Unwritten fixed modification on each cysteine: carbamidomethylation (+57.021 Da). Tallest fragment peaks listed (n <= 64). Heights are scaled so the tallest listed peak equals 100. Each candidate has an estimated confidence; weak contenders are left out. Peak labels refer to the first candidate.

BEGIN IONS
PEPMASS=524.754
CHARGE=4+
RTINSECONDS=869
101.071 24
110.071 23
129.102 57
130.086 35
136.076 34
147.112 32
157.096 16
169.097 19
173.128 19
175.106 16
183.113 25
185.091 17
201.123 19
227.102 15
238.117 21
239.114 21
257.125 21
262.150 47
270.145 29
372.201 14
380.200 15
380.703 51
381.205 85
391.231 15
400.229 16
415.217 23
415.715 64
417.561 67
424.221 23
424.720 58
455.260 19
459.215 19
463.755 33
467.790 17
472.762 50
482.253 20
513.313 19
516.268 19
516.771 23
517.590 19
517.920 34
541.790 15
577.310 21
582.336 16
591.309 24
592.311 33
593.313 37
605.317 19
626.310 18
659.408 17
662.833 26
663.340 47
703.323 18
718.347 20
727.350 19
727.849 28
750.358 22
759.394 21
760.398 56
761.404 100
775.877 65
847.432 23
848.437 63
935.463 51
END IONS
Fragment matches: y13++ 775.877 | y1-H2O 129.102 | y1-NH3 130.086 | y13+++ iso1 517.920 | y1 147.112 | y12++ iso1 727.849 | y11++ 662.833 | immonium Q 101.071 | y12-H2O++ 718.347 | y10++ 605.317 | y13+++ 517.590 | y12++ 727.350 | b4 459.215 | b2-H2O 185.091 | y8++ 467.790 | y6 659.408 | a2 175.106
Proposed peptide: TTQQSPEDCDFKKDGLVK, probability 90%
PTMs: only the fixed ones
Chemical formula: C88H142N24O33S
Calculated mass: 2094.9892 Da
Intensity explained: 24%
Backbone bonds with an ion: 8 of 17
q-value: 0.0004
Protein's organism: Homo sapiens
Neutral mass: 2094.987 Da

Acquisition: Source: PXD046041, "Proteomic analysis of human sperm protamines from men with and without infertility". The sample material stems from Homo sapiens. Experimental condition: material: sperm; extract: acid-extracted protamines, gel bands of protamine 1 and 2. Digestion was done with trypsin. Instrument of acquisition: Orbitrap Fusion Lumos.